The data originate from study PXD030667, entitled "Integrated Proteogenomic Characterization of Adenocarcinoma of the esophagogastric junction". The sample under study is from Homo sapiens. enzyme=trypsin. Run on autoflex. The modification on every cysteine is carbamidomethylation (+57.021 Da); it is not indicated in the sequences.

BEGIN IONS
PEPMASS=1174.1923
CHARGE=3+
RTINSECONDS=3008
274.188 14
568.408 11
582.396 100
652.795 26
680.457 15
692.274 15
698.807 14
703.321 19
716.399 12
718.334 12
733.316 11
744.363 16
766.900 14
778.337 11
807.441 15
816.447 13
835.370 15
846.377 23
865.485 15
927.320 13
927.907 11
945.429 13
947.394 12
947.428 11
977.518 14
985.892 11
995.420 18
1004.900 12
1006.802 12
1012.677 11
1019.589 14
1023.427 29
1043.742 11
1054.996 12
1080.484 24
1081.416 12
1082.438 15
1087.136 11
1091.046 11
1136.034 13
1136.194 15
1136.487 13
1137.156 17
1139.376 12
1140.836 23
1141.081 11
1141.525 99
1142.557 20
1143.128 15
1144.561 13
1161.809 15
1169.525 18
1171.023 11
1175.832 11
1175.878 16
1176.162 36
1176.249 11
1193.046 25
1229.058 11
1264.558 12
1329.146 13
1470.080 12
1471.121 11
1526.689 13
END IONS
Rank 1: KLGGLLPPGGEGGPEATVVS(ph)DEDEAAEM(ox)EDEAVR
ID confidence: uncertain
Other contenders: KLGGLLPPGGEGGPEAT(ph)VVSDEDEAAEM(ox)EDEAVR - outside chance
Positional isomers that this scan does not fully resolve.
Peaks accounted for under the best match: {"y2": 274.188, "y6": 718.334, "y10": 1136.487, "y19^2+": 1081.416, "y28^2+": 1470.080, "b6": 582.396, "b11": 1019.589, "b19^2+": 865.485, "b24^2+": 1193.046, "b18-NH3^2+": 807.441, "precursor-H3PO4^3+": 1141.525}